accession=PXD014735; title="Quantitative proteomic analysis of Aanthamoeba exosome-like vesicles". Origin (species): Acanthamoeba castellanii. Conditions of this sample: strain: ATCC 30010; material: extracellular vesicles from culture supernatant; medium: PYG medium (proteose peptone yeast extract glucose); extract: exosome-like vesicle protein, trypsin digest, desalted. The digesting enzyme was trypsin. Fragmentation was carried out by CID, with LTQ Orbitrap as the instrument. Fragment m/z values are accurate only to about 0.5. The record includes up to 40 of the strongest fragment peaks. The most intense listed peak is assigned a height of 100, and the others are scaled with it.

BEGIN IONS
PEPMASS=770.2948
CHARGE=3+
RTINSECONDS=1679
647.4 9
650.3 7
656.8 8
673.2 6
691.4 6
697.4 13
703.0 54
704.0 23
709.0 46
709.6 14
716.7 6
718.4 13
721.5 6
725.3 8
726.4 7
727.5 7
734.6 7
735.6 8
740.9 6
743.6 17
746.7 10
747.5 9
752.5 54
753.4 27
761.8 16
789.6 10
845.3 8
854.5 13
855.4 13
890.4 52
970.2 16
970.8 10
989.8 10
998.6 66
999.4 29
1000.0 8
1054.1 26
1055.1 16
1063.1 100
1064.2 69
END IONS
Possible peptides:
  ALEGC(cam)ATC(cam)FC(cam)EDHC(cam)HGPC(cam)K	probable, 90%
Error: +1.6 ppm
Matched intensity: 29%
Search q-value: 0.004
Species: Acanthamoeba castellanii
Annotated peaks: y17(2+) 1063.1; y16(2+) 998.6; y17(3+) 709.0; y15(2+) 970.2; y13(2+) 854.5